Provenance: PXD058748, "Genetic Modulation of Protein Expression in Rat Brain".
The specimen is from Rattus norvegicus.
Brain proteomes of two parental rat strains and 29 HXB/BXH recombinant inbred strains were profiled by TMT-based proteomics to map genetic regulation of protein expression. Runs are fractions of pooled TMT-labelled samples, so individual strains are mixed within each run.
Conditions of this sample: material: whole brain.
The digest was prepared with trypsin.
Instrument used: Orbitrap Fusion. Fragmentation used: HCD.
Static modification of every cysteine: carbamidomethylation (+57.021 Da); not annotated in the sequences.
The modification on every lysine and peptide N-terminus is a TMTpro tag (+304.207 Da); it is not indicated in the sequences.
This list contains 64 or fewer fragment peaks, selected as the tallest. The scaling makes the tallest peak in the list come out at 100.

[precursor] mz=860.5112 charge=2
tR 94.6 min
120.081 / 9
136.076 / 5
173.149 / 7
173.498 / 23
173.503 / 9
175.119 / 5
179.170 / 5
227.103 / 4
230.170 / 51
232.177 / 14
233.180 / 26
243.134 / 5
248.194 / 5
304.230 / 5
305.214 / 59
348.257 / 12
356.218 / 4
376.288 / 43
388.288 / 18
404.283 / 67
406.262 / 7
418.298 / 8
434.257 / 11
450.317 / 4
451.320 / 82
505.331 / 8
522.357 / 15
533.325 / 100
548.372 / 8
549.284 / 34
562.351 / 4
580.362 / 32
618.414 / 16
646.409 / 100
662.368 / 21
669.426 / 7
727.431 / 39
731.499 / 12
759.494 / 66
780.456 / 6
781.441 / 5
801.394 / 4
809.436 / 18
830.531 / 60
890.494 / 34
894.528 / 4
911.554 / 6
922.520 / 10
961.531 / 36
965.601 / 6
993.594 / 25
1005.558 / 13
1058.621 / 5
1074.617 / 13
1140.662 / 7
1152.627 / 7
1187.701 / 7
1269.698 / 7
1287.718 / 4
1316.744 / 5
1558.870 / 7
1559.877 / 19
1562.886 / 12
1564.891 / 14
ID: VELIAYFEK (very high, 99%)
Mods: only the fixed ones | Chemical formula: C70[13C]14H132N12[15N]4O21 | Theoretical neutral mass: 1719.0104 Da | Precursor mass error: -1.5 ppm | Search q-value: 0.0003 | Source protein: Methyl-CpG-binding protein 2 (Mecp2, Q00566) | Protein positions: 136-144 | Species: Rattus norvegicus | Observed mass: 1719.008 Da
Assigned peaks:
451.320 y1 +K
580.362 y2 +E
727.431 y3 +F
890.494 y4 +Y
961.531 y5 +A
1074.617 y6 +I
1187.701 y7 +L
1316.744 y8 +E
404.283 b1 +V
533.325 b2 +E
646.409 b3 +L
759.494 b4 +I
830.531 b5 +A
993.594 b6 +Y
1140.662 b7 +F
1269.698 b8 +E
562.351 y2-H2O
376.288 a1
505.331 a2
618.414 a3
731.499 a4
965.601 a6
243.134 int(EL)
356.218 int(ELI)
120.081 Imm-F
136.076 Imm-Y
305.214 cleaved tag